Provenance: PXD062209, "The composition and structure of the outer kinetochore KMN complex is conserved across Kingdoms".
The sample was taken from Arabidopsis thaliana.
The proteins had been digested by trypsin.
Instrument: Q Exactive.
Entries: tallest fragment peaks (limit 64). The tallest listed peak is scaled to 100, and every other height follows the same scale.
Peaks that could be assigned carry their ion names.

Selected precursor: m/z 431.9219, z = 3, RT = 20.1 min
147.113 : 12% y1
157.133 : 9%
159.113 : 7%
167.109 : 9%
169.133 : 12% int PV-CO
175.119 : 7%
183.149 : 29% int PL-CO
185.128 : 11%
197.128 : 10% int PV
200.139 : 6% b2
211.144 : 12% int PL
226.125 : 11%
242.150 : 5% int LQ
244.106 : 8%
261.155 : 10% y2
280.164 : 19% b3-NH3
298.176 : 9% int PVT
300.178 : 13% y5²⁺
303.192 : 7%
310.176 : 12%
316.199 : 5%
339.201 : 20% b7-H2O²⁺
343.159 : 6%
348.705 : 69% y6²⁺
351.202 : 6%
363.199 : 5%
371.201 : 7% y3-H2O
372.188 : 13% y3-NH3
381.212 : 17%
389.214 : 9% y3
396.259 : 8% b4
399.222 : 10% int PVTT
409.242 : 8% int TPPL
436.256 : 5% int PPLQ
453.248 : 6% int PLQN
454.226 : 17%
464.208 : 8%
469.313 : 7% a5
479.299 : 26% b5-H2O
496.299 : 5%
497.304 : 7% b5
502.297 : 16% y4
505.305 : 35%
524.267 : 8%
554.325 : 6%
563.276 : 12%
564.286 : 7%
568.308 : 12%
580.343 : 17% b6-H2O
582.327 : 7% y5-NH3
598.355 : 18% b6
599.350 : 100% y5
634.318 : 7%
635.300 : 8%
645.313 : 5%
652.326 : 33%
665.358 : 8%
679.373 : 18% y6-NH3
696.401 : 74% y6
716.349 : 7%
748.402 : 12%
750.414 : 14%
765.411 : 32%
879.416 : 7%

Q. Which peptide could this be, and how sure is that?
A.
1. KAPVTTPPLQNK, 0.99

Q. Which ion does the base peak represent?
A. The ion at m/z 599.350 is y5, corresponding to the last 5 residues (PLQNK), charge 1+.